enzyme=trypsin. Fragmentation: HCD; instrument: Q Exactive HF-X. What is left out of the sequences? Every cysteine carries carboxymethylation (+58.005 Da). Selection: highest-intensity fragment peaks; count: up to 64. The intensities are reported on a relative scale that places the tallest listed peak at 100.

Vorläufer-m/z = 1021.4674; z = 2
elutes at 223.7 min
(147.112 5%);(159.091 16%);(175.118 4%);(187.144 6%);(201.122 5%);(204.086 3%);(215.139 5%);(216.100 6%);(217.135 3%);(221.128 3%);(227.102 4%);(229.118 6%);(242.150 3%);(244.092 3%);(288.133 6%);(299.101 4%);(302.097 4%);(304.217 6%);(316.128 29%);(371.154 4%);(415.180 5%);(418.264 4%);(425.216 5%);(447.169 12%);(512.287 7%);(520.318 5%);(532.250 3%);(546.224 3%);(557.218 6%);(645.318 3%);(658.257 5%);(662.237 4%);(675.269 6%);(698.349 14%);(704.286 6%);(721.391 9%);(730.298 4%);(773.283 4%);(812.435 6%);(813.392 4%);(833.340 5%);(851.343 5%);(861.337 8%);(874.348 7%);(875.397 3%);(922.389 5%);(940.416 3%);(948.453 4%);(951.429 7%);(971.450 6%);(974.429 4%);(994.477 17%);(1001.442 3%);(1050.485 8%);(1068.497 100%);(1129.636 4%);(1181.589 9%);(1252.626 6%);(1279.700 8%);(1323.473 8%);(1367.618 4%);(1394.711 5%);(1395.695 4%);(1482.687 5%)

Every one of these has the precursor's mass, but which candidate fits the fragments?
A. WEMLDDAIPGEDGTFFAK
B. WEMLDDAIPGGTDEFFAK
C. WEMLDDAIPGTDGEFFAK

Final answer: C, WEMLDDAIPGTDGEFFAK. Matches among the b and y ions: 12 for A, 12 for B and 14 for C.

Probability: 99%
Assignments: 147.112 [y1] | 159.091 [Imm-W] | 201.122 [y2-NH3] | 229.118 [int. LD] | 288.133 [a2] | 302.097 [int. DDA] | 316.128 [b2] | 371.154 [int. PGTD] | 415.180 [int. LDDA] | 447.169 [b3] | 512.287 [y4] | 557.218 [int. PGTDGE] | 675.269 [b5] | 698.349 [y6] | 813.392 [y7] | 861.337 [b7] | 971.450 [y9] | 974.429 [b8] | 1050.485 [y10-H2O] | 1068.497 [y10] | 1181.589 [y11] | 1252.626 [y12] | 1482.687 [y14]